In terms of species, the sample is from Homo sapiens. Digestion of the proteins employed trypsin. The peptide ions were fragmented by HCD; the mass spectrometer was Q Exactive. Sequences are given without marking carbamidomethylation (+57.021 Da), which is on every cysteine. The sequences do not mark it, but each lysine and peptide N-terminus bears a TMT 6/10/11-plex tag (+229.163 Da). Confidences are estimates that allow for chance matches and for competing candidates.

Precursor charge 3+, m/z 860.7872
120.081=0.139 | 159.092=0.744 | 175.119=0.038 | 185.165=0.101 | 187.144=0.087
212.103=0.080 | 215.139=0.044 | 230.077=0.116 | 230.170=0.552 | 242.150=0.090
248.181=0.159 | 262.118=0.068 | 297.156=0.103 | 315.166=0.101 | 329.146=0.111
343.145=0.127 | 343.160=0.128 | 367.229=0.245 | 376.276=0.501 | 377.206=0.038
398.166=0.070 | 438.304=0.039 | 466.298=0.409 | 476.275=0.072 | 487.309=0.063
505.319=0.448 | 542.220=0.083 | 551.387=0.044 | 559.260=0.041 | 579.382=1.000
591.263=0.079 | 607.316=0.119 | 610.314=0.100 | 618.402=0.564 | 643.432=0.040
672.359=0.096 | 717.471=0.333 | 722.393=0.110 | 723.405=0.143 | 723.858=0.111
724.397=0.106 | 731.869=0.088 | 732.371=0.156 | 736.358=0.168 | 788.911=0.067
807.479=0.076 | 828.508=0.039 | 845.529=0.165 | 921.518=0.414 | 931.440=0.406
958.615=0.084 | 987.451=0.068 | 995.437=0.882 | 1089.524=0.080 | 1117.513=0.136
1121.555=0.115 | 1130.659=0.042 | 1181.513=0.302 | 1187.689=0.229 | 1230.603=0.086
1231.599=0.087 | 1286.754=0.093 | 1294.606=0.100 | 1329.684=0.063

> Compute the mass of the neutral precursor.
From (m/z − 1.00728) × 3 we get 2579.340 Da.

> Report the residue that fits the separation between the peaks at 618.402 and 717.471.
The gap is 99.069, which matches valine (V), residue mass 99.068.

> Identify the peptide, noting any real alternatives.
1. M[Oxidation]VMESGDWLVGGDLQVLEK	98%

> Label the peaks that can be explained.
- 159.092: Imm-W
- 230.077: int(GGD)
- 230.170: tag ion
- 242.150: int(LQ)
- 329.146: int(VGGD)
- 343.160: int(GGDL)
- 376.276: y1
- 377.206: b1
- 476.275: b2
- 487.309: y2-H2O
- 505.319: y2
- 607.316: b3
- 618.402: y3
- 672.359: b4-CH4SO
- 717.471: y4
- 736.358: b4
- 828.508: y5-NH3
- 845.529: y5
- 931.440: b7-CH4SO
- 958.615: y6
- 995.437: b7
- 1117.513: b8-CH4SO
- 1130.659: y8
- 1181.513: b8
- 1187.689: y9
- 1230.603: b9-CH4SO
- 1231.599: b9-CH4SO 13C
- 1286.754: y10
- 1294.606: b9

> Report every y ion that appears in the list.
y1, y2, y3, y4, y5, y6, y8, y9 and y10.